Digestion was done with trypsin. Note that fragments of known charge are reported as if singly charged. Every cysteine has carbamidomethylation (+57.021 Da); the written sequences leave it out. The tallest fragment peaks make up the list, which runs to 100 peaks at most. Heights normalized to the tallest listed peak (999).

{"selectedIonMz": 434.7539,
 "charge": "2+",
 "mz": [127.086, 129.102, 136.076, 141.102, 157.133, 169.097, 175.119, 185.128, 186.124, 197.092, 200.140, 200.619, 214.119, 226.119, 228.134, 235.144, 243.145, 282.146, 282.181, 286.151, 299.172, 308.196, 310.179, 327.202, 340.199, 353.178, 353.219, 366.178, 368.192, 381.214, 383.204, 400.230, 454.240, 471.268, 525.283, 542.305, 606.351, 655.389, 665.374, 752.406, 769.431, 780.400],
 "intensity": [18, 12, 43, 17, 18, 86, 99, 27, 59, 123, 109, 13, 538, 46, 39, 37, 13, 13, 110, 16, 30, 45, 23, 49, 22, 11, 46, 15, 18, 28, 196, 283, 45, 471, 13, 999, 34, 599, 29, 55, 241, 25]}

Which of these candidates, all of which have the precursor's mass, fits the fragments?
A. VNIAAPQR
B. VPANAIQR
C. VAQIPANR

A
b and y ions matched: 8 for A, 2 for B and 3 for C.

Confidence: near certain, 99%
Ion assignments: y1 at 175.119, y3 at 400.230, y4 at 471.268, y5 at 542.305, y6 at 655.389, y7 at 769.431, b2 at 214.119, b3 at 327.202, y2-NH3 at 286.151, y3-NH3 at 383.204, y4-NH3 at 454.240, y5-NH3 at 525.283, y7-NH3 at 752.406, b2-NH3 at 197.092, b3-NH3 at 310.179, b4-NH3 at 381.214, a2 at 186.124, int AP-CO at 141.102, int IA-CO at 157.133, int AP at 169.097, int IA at 185.128, int NI-CO at 200.140, int PQ at 226.119, int NI at 228.134, int NIA at 299.172, int IAAP at 353.219, int AAPQ at 368.192